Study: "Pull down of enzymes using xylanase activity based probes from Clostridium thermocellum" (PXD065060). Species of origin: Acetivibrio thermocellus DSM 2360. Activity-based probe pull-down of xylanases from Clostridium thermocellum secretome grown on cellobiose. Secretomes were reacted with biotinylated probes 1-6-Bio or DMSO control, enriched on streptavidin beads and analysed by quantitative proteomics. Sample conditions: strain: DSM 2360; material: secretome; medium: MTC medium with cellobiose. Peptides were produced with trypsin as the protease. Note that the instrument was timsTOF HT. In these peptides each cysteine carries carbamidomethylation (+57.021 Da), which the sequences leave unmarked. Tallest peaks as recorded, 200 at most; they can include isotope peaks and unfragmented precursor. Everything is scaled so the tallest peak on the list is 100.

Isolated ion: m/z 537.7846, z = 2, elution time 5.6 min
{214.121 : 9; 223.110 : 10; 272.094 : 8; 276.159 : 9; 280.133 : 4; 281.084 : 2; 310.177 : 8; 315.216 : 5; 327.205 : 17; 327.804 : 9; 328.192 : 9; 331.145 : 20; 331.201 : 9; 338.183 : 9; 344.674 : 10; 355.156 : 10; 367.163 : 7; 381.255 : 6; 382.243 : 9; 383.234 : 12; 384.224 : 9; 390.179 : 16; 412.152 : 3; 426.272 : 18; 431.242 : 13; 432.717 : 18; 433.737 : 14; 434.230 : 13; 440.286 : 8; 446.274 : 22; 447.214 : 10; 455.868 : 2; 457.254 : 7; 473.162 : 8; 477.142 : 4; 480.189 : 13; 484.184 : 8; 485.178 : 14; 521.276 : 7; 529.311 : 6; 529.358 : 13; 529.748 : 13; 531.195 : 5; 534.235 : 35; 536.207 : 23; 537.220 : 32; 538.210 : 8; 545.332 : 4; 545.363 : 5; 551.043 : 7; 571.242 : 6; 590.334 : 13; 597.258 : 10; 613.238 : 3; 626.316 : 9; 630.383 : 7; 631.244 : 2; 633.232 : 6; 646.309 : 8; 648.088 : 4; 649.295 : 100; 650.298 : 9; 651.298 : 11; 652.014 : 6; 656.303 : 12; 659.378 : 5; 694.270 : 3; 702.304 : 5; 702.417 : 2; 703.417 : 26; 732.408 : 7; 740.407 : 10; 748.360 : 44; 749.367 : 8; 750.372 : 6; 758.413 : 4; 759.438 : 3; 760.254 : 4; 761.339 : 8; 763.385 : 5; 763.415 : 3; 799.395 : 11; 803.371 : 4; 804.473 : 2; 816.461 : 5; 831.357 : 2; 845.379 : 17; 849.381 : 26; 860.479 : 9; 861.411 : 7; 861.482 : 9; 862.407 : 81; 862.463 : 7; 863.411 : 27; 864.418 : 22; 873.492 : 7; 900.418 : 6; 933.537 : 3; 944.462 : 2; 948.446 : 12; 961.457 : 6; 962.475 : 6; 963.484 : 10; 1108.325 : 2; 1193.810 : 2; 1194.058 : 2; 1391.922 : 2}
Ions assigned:
y6	649.295
y8	862.407
y7	748.360
y8 13C	863.411
y8 13C2	864.418
LGC internal	331.145
b4	426.272
y8-NH3	845.379
b3	327.205
NVLG internal	384.224
y6 13C	650.298
b3-NH3	310.177
y7 13C	749.367
y7 13C2	750.372
y9	961.457
y9-NH3	944.462
Sequence: IVNVLGCDGK (prob. 0.90)
Modified residues: only the fixed ones
Theoretical neutral mass: 1073.5539 Da
Precursor error: +0.7 ppm
Bonds covered: 4 of 9
Protein: Fructose-bisphosphate aldolase (Cthe_0349, A3DCA8)
Residues: 299-308
Measured neutral mass: 1073.555 Da